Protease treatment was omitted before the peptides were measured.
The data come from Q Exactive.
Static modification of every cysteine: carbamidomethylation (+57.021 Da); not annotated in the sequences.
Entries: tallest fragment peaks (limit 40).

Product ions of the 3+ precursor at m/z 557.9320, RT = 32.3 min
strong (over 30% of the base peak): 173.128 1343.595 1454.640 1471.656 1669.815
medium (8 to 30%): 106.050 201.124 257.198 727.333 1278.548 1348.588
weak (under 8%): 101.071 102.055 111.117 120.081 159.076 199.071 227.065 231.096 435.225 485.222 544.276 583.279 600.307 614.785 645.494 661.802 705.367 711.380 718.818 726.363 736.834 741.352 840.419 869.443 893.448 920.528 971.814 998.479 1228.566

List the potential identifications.
SLQDTEEKSRSFSAS
Conf.: 99%
Close rivals: none found

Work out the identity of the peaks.
173.128 a2
1454.640 y13-NH3
1471.656 y13
1343.595 y12
727.333 y13-H2O++
201.124 b2
106.050 y1
101.071 imm. Q
741.352 y7
998.479 y9
614.785 y11++
1228.566 y11
159.076 y2-H2O
869.443 y8
102.055 imm. E
120.081 imm. F
231.096 int TE
435.225 y8++

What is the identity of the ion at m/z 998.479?
The annotation at m/z 998.479 is y9, which stands for the last 9 residues (EKSRSFSAS), charge 1+.

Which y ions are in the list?
y1, y7, y8, y9, y11, y12 and y13.

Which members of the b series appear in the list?
b2.

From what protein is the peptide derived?
Pro-glucagon (GCG, P01275, Homo sapiens), residues 22 to 36.